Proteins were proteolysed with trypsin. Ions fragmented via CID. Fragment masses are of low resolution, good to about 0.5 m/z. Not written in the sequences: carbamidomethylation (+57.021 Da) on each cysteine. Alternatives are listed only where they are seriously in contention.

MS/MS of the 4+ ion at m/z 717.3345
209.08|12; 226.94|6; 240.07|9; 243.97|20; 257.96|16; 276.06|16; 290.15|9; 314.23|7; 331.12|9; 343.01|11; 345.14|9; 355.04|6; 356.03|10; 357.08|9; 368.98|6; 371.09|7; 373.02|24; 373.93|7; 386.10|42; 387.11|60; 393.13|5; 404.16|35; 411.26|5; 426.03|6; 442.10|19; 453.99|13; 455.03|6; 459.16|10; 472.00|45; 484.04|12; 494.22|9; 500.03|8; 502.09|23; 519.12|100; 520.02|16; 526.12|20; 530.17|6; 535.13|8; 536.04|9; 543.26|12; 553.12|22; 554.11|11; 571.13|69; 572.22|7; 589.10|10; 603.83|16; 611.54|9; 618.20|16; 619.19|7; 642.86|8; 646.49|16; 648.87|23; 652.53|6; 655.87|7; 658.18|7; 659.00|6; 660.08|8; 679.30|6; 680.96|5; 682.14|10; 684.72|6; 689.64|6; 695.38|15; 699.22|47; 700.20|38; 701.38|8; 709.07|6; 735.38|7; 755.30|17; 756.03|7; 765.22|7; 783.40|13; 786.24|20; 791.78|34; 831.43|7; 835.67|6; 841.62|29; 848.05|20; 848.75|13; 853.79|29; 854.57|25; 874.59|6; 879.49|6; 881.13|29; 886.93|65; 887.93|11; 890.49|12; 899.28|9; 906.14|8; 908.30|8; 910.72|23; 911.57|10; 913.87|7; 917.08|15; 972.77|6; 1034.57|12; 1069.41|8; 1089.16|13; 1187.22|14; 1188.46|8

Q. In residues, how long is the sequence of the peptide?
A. It has 26 residues.

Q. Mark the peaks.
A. 886.93 -> y(24)+++ | 791.78 -> y(21)+++ | 841.62 -> b(23)+++ | 910.72 -> y(25)+++ | 755.30 -> y(14)++ | 646.49 -> y(6) | 603.83 -> y(11)++ | 917.08 -> y(16)++ | 1187.22 -> y(21)++ | 848.75 -> y(15)++ | 453.99 -> b(9)++ | 1089.16 -> y(19)++ | 783.40 -> y(7) | 1034.57 -> b(10) | 890.49 -> b(16)-H2O++ | 209.08 -> b(2) | 899.28 -> b(16)++ | 290.15 -> b(3)-H2O | 494.22 -> b(5) | 345.14 -> y(3) | 1069.41 -> y(10) | 679.30 -> b(12)++

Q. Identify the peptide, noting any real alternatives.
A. HAVGEPVSEQHWSSEHSAQHATEPTK - 0.99